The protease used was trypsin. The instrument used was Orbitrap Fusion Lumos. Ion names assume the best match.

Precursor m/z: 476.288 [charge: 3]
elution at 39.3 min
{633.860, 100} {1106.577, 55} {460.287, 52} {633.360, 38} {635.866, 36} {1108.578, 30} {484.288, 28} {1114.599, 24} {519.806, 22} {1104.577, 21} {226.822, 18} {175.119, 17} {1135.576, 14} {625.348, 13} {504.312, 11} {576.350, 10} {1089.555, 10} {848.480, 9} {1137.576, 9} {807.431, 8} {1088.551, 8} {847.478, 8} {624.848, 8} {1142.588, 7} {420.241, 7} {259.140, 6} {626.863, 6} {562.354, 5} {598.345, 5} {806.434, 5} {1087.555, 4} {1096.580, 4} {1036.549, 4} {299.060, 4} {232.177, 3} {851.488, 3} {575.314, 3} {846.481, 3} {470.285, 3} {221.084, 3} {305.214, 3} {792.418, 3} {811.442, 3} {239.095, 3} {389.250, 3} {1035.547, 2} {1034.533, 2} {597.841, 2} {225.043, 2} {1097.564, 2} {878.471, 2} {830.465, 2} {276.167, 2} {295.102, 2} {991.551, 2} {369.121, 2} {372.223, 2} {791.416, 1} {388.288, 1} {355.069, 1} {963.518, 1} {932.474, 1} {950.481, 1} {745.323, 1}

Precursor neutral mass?
1425.842 Da. Working: subtract the proton mass 1.00728 from the m/z, then multiply by 3.

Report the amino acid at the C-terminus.
The residue is arginine (R).

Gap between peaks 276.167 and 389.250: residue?
The residue mass of leucine or isoleucine (L/I) is 113.084, which matches the gap of 113.083.

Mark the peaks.
mz,ion
175.119,y1+
276.167,y2+
389.250,y3+
460.287,y4+
575.314,y5+
504.312,y6++
420.241,b1+
484.288,b3++
519.806,b4++
576.350,b5++
259.140,y2-NH3+
372.223,y3-NH3+
470.285,precursor-H2O+++
305.214,cleaved tag

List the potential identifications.
* (tmtpro)-DK(tmtpro)DALTR [confident]

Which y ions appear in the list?
y1, y2, y3, y4, y5 and y6.

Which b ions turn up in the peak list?
b1, b3, b4 and b5.

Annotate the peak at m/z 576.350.
The signal at m/z 576.350 is annotated b5++: the first 5 residues (DKDAL), charge 2+.